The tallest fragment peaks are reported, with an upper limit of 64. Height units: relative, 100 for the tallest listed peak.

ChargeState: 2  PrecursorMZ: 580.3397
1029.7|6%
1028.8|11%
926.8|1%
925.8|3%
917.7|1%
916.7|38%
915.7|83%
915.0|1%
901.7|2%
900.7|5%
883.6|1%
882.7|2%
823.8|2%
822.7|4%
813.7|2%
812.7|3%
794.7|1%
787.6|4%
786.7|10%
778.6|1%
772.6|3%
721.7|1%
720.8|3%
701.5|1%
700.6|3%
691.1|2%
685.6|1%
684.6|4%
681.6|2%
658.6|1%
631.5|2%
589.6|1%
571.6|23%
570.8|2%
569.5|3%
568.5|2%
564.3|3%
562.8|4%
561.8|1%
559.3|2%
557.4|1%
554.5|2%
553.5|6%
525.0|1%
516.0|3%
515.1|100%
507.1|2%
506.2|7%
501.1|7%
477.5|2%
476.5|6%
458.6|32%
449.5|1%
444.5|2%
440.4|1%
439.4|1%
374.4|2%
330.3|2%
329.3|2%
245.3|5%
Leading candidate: FSIKPNVEIL [0.99]
Formula: C55H90N12O15
Calculated monoisotopic mass: 1158.6649 Da
Intensity explained: 78%
Cleavages seen: 6 of 9
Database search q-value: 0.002
Peptide ends: one end was not made by the enzyme
Stretches of unproven order: F1-S2, P5-V7
Ions assigned:
1029.7|6% "b9 isotope"
1028.8|11% "b9"
926.8|1% "y8 isotope"
925.8|3% "y8"
917.7|1% "none"
916.7|38% "b8 isotope"
915.7|83% "b8"
915.0|1% "none"
901.7|2% "none"
900.7|5% "none"
883.6|1% "none"
882.7|2% "none"
823.8|2% "none"
822.7|4% "none"
813.7|2% "y7 isotope"
812.7|3% "y7"
794.7|1% "none"
787.6|4% "b7 isotope"
786.7|10% "b7"
778.6|1% "none"
772.6|3% "none"
721.7|1% "none"
720.8|3% "none"
701.5|1% "none"
700.6|3% "none"
691.1|2% "none"
685.6|1% "y6 isotope"
684.6|4% "y6"
681.6|2% "none"
658.6|1% "none"
631.5|2% "none"
589.6|1% "none"
571.6|23% "parent-H2O++"
570.8|2% "none"
569.5|3% "y5-H2O"
568.5|2% "none"
564.3|3% "none"
562.8|4% "none"
561.8|1% "none"
559.3|2% "none"
557.4|1% "none"
554.5|2% "none"
553.5|6% "none"
525.0|1% "none"
516.0|3% "none"
515.1|100% "b9++"
507.1|2% "none"
506.2|7% "none"
501.1|7% "none"
477.5|2% "b4 isotope"
476.5|6% "b4"
458.6|32% "b8++ or b4-H2O"
449.5|1% "none"
444.5|2% "none"
440.4|1% "none"
439.4|1% "none"
374.4|2% "none"
330.3|2% "b3-H2O"
329.3|2% "none"
245.3|5% "y2"

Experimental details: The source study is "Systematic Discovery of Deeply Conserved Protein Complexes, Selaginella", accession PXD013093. Sample source (organism): Selaginella moellendorffii. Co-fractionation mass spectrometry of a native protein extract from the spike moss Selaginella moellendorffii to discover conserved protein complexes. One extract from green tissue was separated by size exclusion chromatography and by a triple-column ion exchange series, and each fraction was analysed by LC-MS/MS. Sample conditions: run type: fraction series; material: green tissue; extract: native protein extract, size exclusion chromatography; fraction: SEC fraction 26. For digestion, trypsin was used. The measurements were made on Orbitrap Fusion Lumos. Expect fragment mass errors of up to 0.5 m/z.